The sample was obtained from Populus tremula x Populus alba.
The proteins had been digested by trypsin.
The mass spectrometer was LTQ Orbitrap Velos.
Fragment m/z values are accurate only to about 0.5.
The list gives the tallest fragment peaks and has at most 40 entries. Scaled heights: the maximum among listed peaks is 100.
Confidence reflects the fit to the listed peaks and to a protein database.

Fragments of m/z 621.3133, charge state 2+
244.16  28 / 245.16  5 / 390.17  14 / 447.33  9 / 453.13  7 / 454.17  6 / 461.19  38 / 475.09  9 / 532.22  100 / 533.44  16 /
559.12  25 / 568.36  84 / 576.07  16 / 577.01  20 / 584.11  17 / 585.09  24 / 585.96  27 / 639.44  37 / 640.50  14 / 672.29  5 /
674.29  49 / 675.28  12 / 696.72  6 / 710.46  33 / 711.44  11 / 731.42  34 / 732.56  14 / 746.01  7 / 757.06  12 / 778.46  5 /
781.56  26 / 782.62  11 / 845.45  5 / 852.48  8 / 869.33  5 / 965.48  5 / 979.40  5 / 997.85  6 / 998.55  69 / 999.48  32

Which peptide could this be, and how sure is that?
(+42.01)-M(+15.99)EAAAAAPQVPK
Estimated confidence: high, 99%

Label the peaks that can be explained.
244.16,y_2
390.17,b_3
461.19,b_4
532.22,b_5
568.36,y_5
639.44,y_6
640.50,y_6 isotope
674.29,b_7
675.28,b_7 isotope
710.46,y_7
711.44,y_7 isotope
781.56,y_8
782.62,y_8 isotope
852.48,y_9
998.55,b_10
999.48,b_10 isotope

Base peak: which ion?
m/z 532.22 is b_5: the first 5 residues (MEAAA), charge 1+.

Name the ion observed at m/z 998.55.
It is b_10 at m/z 998.55: the first 10 residues (MEAAAAAPQV), charge 1+.

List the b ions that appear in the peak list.
b3, b4, b5, b7 and b10.